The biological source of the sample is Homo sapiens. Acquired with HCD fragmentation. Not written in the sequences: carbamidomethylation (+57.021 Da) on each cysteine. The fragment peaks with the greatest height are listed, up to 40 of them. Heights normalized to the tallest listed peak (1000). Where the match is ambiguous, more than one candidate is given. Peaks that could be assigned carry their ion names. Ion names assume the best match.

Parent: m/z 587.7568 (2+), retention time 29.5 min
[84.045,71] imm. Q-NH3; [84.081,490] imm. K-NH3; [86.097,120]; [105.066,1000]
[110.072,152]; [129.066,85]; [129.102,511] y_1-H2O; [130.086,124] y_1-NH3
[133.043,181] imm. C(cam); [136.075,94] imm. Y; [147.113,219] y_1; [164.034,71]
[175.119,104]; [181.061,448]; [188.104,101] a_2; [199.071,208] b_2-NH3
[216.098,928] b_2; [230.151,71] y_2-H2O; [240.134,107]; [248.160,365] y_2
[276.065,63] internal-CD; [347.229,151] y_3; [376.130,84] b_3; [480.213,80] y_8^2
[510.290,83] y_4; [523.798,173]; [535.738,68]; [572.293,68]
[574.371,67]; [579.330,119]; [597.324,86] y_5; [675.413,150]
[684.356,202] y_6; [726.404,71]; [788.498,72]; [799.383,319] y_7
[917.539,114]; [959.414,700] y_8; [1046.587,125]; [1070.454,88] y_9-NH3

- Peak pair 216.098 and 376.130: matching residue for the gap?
  Gap: 160.032 | Match: cysteine (C) with carbamidomethylation | Residue mass: 160.031

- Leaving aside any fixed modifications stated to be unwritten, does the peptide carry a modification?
  No modification to report.

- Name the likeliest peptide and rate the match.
  #1 SQCDSSYVTK (very high)

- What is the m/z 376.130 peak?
  The ion b_3 gives the peak at m/z 376.130; it corresponds to the first 3 residues (SQC), charge 1+.

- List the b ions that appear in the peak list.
  b2 and b3.

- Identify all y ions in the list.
  y1, y2, y3, y4, y5, y6, y7 and y8.